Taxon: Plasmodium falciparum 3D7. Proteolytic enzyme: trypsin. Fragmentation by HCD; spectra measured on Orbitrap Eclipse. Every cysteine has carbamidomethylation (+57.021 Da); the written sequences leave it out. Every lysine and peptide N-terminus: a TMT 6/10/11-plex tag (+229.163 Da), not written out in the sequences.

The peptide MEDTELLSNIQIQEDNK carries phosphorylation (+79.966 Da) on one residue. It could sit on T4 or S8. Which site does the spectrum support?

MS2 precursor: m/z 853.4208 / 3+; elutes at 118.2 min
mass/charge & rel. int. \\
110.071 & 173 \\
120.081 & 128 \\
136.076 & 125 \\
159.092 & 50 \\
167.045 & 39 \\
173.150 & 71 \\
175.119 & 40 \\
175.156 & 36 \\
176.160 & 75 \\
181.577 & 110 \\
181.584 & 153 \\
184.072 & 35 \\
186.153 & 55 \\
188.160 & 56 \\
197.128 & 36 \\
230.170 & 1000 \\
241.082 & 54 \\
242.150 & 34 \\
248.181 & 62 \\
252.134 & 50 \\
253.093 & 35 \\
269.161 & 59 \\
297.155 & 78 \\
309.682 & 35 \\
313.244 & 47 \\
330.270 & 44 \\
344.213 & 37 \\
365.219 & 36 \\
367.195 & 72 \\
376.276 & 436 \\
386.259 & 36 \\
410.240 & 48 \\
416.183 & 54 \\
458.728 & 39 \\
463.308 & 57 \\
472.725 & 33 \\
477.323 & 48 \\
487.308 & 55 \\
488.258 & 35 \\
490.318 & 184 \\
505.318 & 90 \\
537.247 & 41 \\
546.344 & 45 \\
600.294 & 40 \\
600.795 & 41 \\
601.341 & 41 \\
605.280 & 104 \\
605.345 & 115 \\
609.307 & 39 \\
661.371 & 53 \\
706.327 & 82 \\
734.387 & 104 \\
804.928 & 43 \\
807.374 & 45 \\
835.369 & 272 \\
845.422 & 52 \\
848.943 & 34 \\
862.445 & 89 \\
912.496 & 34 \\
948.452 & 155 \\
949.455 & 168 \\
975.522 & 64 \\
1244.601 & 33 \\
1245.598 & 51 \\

When tested against b4 at 706.327, b5 at 835.369 and b6 at 948.452, the placement at S8 holds and the placement at T4 does not. It sits on S8: MEDTELLS[+79.9663]NIQIQEDNK.

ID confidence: 0.99
Fragment matches: 230.170 tag ion | 376.276 y1 | 490.318 y2 | 605.280 b3 | 605.345 y3 | 706.327 b4 | 734.387 y4 | 807.374 a5 | 835.369 b5 | 845.422 y5-NH3 | 862.445 y5 | 948.452 b6 | 949.455 b6 M+1 | 975.522 y6 | 1244.601 b9-H3PO4 | 1245.598 b9-H3PO4 M+1